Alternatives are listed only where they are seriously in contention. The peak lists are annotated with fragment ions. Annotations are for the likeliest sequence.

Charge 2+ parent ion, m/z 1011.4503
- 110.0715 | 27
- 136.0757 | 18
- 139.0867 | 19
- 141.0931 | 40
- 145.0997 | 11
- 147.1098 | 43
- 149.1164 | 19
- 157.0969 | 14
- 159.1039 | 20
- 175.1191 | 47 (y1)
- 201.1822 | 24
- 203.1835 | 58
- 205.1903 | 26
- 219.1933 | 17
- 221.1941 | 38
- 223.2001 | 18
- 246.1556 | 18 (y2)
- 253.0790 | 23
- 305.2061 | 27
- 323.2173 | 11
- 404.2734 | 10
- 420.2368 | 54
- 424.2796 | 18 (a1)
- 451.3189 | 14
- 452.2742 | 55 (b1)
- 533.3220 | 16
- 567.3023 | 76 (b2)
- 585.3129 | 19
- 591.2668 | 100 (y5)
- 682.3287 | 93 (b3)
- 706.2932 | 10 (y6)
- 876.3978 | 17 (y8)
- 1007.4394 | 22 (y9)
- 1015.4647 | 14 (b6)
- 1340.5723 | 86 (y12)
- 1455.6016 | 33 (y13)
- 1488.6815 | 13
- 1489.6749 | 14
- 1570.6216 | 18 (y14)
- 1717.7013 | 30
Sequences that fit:
- [+304.2054]-FDN[+0.9840]GFEMGLDC[+57.0215]ANAR (99%)
Theoretical neutral mass: 2020.8926 Da
Bonds covered: 9 of 14
Protein's organism: Penaeus vannamei

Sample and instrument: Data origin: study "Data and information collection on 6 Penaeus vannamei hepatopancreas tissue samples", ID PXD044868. Species: Penaeus vannamei. The sample: material: hepatopancreas; treatment: white spot syndrome virus infection; time: 12 h post infection. Enzymatic digestion was performed using trypsin. Instrument used: Q Exactive HF.